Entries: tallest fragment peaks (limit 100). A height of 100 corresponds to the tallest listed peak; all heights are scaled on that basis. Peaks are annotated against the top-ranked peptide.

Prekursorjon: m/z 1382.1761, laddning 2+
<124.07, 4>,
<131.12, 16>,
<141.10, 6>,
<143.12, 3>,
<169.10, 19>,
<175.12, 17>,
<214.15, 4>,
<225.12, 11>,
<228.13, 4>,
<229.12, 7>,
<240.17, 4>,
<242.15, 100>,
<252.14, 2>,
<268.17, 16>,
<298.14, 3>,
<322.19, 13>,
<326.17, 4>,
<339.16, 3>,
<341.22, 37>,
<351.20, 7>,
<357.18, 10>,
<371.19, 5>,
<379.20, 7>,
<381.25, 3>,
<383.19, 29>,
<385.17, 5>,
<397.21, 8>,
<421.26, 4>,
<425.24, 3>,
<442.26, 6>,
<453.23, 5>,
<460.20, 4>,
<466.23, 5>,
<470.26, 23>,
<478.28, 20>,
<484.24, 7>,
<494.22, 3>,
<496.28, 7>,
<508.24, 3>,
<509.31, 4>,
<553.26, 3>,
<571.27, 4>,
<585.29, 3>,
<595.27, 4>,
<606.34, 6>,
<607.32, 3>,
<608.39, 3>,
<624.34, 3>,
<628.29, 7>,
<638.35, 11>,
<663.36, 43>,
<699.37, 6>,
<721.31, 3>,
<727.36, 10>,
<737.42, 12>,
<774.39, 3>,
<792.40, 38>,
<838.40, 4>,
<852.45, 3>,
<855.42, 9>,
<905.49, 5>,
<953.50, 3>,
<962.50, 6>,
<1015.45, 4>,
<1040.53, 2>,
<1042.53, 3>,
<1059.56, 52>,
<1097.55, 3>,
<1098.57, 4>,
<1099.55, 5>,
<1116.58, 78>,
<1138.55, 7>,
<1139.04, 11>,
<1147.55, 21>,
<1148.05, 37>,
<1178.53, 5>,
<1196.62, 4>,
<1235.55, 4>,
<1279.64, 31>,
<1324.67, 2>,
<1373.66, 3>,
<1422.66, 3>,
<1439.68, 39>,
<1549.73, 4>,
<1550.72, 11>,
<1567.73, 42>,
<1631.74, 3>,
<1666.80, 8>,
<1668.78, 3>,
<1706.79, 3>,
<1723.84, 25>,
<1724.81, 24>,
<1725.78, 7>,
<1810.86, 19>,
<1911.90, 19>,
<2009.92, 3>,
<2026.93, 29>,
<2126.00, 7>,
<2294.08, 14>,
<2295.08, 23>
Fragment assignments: {"y1 +R": 175.12, "y2 +F": 322.19, "y3 +V": 421.26, "y4 +G": 478.28, "y5 +Q": 606.34, "y6 +G": 663.36, "y7 +E": 792.40, "y8 +I": 905.49, "y9 +G": 962.50, "y10 +P": 1059.56, "y11 +G": 1116.58, "y12 +Y": 1279.64, "y13 +C(cam)": 1439.68, "y14 +Q": 1567.73, "y15 +V": 1666.80, "y16 +G": 1723.84, "y17 +S": 1810.86, "y18 +T": 1911.90, "y19 +D": 2026.93, "y20 +V": 2126.00, "y22 +PA": 2294.08, "y22 2+": 1147.55, "b2 +LQ": 242.15, "b3 +V": 341.22, "b4 +E": 470.26, "b6 +PA": 638.35, "b7 +V": 737.42, "b8 +D": 852.45, "b9 +T": 953.50, "b10 +S": 1040.53, "b11 +G": 1097.55, "b12 +V": 1196.62, "b13 +Q": 1324.67, "y7-H2O": 774.39, "y10-NH3": 1042.53, "y11-H2O": 1098.57, "y11-NH3": 1099.55, "y13-NH3": 1422.66, "y14-H2O": 1549.73, "y14-NH3": 1550.72, "y16-NH3": 1706.79, "y19-NH3": 2009.92, "y22-H2O 2+": 1138.55, "y22-NH3 2+": 1139.04, "b2-NH3": 225.12, "b4-NH3": 453.23, "a2": 214.15, "a4": 442.26, "prec-NH3 2+": 1373.66, "internal PA-CO": 141.10, "internal PA": 169.10, "internal QV": 228.13, "internal VE": 229.12, "internal PAV": 268.17, "internal EPA": 298.14, "internal VEP": 326.17, "internal QVE": 357.18, "internal PAVD": 383.19, "internal VEPA": 397.21, "internal PAVDT": 484.24, "internal PAVDTS": 571.27, "y22 2+ 13C": 1148.05, "y22 13C": 2295.08}
Interpretation: LQVEPAVDTSGVQC(cam)YGPGIEGQGVFR
Match probability: 99%
Lower-ranked matches: none close
Modifications: carbamidomethylation on C14
Intensity explained: 84%
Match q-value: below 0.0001

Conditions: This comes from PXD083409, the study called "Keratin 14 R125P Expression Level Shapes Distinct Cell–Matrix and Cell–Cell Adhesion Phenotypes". The specimen is from Homo sapiens. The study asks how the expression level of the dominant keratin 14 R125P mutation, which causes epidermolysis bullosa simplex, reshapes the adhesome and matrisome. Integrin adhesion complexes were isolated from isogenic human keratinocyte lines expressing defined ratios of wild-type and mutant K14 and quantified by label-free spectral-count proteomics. Sample details: material: integrin adhesion complexes from keratinocytes; time: 72 h culture; extract: DTBP-crosslinked integrin adhesion complex isolation, in-gel trypsin digestion. Enzyme used for proteolysis: trypsin. The peptides were measured on Q Exactive HF.